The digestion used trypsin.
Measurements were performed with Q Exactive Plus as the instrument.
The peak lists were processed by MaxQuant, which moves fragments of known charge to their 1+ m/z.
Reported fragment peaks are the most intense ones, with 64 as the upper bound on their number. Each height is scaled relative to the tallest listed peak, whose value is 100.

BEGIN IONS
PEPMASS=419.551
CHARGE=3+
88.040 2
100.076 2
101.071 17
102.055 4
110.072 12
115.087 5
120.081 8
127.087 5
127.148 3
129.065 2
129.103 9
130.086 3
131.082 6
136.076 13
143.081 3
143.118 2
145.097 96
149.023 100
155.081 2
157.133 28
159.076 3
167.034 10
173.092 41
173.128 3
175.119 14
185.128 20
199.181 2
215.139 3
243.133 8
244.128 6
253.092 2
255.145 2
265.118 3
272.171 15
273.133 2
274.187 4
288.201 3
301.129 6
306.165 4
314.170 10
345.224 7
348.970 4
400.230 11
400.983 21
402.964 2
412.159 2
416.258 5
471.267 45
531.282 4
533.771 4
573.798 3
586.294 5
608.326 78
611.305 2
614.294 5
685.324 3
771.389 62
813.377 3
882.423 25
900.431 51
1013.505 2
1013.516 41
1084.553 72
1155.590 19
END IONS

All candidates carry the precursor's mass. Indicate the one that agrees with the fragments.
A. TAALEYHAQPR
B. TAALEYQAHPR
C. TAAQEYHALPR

Option A, TAALEYHAQPR. Looking at matched b and y ions, we get 12 for A, 10 for B and 7 for C.

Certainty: 0.99
Peaks accounted for:
imm Q	101.071
imm E	102.055
imm H	110.072
internal AA-CO	115.087
imm Y	136.076
internal AA	143.081
a2	145.097
b2-H2O	155.081
internal AL-CO	157.133
b2	173.092
y1	175.119
internal AL	185.128
internal LE-CO	215.139
internal LE	243.133
b3	244.128
y2-NH3	255.145
y2	272.171
internal YH-CO	273.133
internal YH	301.129
internal ALE	314.170
y3	400.230
y4	471.267
y9-H2O^2+	533.771
y5	608.326
y6	771.389
y7-H2O	882.423
y7	900.431
y8	1013.516
y9	1084.553
y10	1155.590